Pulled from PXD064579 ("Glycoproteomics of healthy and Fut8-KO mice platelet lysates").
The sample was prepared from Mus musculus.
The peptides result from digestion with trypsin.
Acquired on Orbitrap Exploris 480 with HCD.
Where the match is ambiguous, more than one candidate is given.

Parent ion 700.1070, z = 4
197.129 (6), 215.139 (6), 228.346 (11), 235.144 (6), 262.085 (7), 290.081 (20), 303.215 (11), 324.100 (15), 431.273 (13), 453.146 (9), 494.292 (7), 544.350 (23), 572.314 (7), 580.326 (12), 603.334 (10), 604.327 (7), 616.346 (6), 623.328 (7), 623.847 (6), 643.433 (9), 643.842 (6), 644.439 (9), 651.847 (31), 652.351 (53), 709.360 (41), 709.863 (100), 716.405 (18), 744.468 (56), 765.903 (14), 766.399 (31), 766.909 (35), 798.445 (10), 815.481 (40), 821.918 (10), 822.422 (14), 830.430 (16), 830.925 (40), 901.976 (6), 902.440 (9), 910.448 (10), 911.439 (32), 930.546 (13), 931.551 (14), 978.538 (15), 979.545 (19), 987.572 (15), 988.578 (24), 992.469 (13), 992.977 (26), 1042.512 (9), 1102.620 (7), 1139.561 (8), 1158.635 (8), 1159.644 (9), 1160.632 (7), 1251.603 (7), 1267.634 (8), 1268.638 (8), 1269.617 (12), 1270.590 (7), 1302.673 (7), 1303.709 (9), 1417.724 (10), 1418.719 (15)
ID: AKQQFLVYC(cam)EIDGSGNGWTVLQKR (99%)
Chemical formula: C124H193N35O37S
Theoretical neutral mass: 2796.4017 Da
Precursor error: -1.0 ppm
Explained intensity: 45%
Backbone bonds with an ion: 17 of 23
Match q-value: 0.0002
Source protein: Fibrinogen gamma chain (Fgg, Q8VCM7)
Residues: 199-222
Measured neutral mass: 2796.399 Da
Annotation: 303.215 y2; 431.273 y3; 453.146 int(YC(cam)E); 494.292 y8(2+); 544.350 y4; 603.334 b5; 623.328 y11(2+); 643.433 y5; 651.847 y12(2+); 709.360 y13(2+); 716.405 b6; 744.468 y6; 765.903 y14(2+); 798.445 b7-17; 815.481 b7; 821.918 y15-17(2+); 822.422 y15-17(2+) isotope; 830.430 y15(2+); 910.448 y16(2+); 930.546 y7; 931.551 y7 isotope; 978.538 b8; 987.572 y8; 1158.635 y10; 1159.644 y10 isotope; 1267.634 b10; 1268.638 b10 isotope; 1302.673 y12; 1417.724 y13; 1418.719 y13 isotope